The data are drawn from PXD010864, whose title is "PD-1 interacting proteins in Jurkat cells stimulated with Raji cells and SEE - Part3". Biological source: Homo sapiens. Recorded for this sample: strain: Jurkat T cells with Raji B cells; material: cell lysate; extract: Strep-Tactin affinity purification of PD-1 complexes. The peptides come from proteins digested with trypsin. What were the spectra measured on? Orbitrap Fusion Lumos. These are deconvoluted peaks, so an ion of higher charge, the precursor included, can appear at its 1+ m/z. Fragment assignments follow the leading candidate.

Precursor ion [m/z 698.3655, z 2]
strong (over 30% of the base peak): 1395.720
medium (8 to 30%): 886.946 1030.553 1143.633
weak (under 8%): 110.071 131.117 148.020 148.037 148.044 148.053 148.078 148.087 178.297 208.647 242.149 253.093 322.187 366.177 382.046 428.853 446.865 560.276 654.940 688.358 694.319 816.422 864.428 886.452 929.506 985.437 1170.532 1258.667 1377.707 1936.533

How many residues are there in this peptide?
Its length is 12 residues.

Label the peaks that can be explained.
688.358  y6
816.422  y7 +Q
929.506  y8 +L
1030.553  y9 +T
1143.633  y10 +I
1258.667  y11 +D
253.093  b2 +HD
366.177  b3 +I
1395.720  prec
110.071  immonium H

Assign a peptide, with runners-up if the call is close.
HDITLQLAEAER
Estimated confidence: firm, 99%

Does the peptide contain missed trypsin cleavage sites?
None were missed.

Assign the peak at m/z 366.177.
Identity of m/z 366.177: b3 - the first 3 residues (HDI), charge 1+.